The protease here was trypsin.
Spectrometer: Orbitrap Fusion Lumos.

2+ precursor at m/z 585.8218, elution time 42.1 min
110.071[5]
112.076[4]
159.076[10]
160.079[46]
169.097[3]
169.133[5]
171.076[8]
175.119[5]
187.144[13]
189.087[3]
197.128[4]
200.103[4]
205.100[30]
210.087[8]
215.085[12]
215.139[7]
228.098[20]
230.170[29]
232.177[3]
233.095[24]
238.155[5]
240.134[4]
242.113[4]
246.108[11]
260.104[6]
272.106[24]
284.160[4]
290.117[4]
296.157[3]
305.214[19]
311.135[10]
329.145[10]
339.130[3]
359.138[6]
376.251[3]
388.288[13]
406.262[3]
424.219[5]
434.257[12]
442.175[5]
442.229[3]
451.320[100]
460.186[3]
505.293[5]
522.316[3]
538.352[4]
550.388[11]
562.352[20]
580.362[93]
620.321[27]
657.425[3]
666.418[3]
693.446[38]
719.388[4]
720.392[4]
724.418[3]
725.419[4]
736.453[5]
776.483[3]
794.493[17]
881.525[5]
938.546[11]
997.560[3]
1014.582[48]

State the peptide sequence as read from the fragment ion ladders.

The 2+ precursor at m/z 585.8218 corresponds to a neutral mass of 1169.629 Da.

y series, read from the C-terminus, beginning at water plus a proton (19.018):
y1 451.320: +432.302 = K(+304.21)
y2 580.362: +129.042 = E
y3 693.446: +113.084 = L/I
y4 794.493: +101.047 = T
y5 881.525: +87.032 = S
y6 938.546: +57.021 = G
From the last y ion to the whole peptide (MH+): 232.09 = a gap that could be M + T

Reading from the N-terminal end, the b series starts at a proton (1.007):
b2 233.095: +232.088 = a gap that could be M + T
b3 290.117: +57.022 = G

So far the sequence reads <gap 232.088>GSTLEK(+304.21), with masses in place of the unread parts. Each L may be isoleucine.

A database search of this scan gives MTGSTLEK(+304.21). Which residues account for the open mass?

232.088 = MT (calculated 232.088)
The whole peptide comes to 1169.629 Da, against 1169.629 measured.

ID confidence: 0.99
Peak assignments: 159.076 is internal-TG, 171.076 is internal-ST-H2O, 187.144 is internal-TL-CO, 189.087 is internal-ST, 197.128 is internal-TL-H2O, 205.100 is a2, 215.085 is b2-H2O, 215.139 is internal-TL, 228.098 is internal-TGS-H2O, 233.095 is b2, 246.108 is internal-TGS, 272.106 is b3-H2O, 290.117 is b3, 305.214 is whole tag, 359.138 is b4-H2O, 451.320 is y1, 460.186 is b5-H2O, 562.352 is y2-H2O, 580.362 is y2, 693.446 is y3, 776.483 is y4-H2O, 794.493 is y4, 881.525 is y5, 938.546 is y6